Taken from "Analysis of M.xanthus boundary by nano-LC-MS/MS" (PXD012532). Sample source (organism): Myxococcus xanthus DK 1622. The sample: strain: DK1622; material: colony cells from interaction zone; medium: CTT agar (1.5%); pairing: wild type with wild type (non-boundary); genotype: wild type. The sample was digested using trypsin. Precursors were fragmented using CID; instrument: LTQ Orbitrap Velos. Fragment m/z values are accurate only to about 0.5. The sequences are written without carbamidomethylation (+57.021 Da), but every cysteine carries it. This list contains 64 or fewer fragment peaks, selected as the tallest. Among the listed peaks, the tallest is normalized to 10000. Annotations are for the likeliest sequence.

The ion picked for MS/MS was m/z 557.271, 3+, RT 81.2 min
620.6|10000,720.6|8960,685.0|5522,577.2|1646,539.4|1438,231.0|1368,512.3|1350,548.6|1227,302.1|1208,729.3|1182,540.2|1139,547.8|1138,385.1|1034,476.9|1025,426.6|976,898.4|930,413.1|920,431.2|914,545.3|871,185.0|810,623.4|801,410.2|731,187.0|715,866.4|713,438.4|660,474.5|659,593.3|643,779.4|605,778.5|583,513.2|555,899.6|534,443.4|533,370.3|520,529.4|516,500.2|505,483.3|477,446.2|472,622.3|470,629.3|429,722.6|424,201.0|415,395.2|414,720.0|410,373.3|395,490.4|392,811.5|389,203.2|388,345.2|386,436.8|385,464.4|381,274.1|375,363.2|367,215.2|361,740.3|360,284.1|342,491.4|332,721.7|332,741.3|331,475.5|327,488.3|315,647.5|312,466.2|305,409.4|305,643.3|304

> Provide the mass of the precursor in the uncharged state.
1668.791 Da, from (m/z − 1.00728) × 3.

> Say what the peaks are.
488.3  y4+
426.6  y7++
476.9  y8++
512.3  y9++
577.2  y10++
385.1  y10+++
620.6  y11++
685.0  y12++
720.6  y13++
231.0  b2+
302.1  b3+
431.2  b4+
413.1  b4-H2O+
274.1  a3+

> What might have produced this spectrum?
DDAESEATLLHALER (confidence 99%)

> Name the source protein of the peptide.
Oxidoreductase, aldo/keto reductase family (MXAN_0303, Q1DFJ0), residues 31 to 45.

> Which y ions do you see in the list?
y4, y7, y8, y9, y10, y11, y12 and y13.

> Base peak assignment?
m/z 620.6 is labelled y11++, which refers to the last 11 residues (SEATLLHALER), charge 2+.

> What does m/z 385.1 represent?
mz=385.1; ion=y10+++; description=the last 10 residues (EATLLHALER), charge 3+